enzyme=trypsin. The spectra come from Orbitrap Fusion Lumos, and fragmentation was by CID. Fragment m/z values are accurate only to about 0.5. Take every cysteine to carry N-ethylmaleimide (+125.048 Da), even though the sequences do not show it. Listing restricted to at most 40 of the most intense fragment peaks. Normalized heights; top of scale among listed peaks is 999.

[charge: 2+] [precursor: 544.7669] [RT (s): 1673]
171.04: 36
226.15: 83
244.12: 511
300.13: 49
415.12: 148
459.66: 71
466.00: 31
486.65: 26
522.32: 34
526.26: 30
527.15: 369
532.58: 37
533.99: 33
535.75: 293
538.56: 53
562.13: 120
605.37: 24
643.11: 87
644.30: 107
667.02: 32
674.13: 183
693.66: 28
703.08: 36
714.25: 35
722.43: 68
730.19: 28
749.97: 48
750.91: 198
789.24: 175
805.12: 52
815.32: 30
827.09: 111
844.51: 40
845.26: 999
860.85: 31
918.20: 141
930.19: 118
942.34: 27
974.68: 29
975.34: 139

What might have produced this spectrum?
IGEDFPADPK (99%)

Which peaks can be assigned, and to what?
y2 at 244.12, y5 at 527.15, y6 at 674.13, y7 at 789.24, y8 at 918.20, y8²⁺ at 459.66, y9 at 975.34, b2 at 171.04, b3 at 300.13, b4 at 415.12, b5 at 562.13, b7 at 730.19, b8 at 845.26, b9 at 942.34, y2-H2O at 226.15, precursor-H2O²⁺ at 535.75

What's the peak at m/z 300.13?
The ion at m/z 300.13 is b3, corresponding to the first 3 residues (IGE), charge 1+.

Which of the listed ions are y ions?
y2, y5, y6, y7, y8 and y9.

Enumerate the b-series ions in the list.
b2, b3, b4, b5, b7, b8 and b9.